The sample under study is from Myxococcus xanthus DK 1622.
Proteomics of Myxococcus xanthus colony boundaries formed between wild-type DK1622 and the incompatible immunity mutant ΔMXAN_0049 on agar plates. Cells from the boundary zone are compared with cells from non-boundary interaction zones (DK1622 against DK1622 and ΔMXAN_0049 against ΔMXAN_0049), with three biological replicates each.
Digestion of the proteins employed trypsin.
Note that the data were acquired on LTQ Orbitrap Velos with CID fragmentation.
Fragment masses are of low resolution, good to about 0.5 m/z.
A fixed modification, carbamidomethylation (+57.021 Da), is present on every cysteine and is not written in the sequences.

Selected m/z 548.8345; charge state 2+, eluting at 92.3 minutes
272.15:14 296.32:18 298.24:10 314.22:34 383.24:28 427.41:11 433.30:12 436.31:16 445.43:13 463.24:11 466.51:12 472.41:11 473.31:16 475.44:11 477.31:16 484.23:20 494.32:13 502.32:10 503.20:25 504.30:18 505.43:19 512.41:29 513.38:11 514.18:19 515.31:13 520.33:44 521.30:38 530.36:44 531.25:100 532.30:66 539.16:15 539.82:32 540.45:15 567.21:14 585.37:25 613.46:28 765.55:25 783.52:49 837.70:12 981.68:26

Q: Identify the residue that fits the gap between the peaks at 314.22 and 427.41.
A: gap=113.19; residue=leucine or isoleucine (L/I); residue mass=113.08

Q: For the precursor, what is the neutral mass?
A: 1095.654 Da, the result of (m/z minus 1.00728) times 2.

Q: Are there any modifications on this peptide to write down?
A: None to report.

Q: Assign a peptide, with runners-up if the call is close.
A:
  AILTLTGIPTP (99%)

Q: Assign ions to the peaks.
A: [(298.24, "b3+"), (314.22, "y3+"), (427.41, "y4+"), (484.23, "y5+"), (494.32, "b5-H2O+"), (512.41, "b5+"), (513.38, "b5+ M+1"), (539.82, "prec-H2O++"), (585.37, "y6+"), (613.46, "b6+"), (765.55, "b8-H2O+"), (783.52, "b8+"), (981.68, "b10+")]

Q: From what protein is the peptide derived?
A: Mce family protein (MXAN_3719, Q1D618), residues 499 to 509.

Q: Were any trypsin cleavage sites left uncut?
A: The peptide contains none.